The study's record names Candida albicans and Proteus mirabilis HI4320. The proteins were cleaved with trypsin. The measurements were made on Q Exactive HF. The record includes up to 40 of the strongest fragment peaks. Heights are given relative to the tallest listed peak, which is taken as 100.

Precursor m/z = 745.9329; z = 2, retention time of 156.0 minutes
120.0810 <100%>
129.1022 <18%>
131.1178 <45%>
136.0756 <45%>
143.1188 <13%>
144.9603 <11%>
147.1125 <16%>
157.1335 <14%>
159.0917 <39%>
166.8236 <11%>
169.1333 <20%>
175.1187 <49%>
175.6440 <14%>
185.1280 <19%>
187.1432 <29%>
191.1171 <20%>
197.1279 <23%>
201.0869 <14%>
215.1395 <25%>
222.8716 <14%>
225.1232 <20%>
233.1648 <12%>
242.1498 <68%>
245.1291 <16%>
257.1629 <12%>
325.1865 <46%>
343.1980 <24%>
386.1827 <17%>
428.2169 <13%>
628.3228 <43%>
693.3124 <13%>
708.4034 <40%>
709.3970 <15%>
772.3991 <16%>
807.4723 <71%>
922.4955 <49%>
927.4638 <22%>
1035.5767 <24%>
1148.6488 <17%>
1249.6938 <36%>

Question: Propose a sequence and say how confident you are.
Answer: LQTLIDVGLSYIR
Est. probability: 99%

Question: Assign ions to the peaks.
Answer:
807.47 → y7+
242.15 → b2+
922.50 → y8+
175.12 → y1+
325.19 → b3-H2O+
136.08 → Y immonium
708.40 → y6+
187.14 → int. TL-CO
215.14 → int. TL
1035.58 → y9+
343.20 → b3+
197.13 → int. TL-H2O
225.12 → b2-NH3+
1148.65 → y10+

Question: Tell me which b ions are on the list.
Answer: b2 and b3.

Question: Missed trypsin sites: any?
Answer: None present.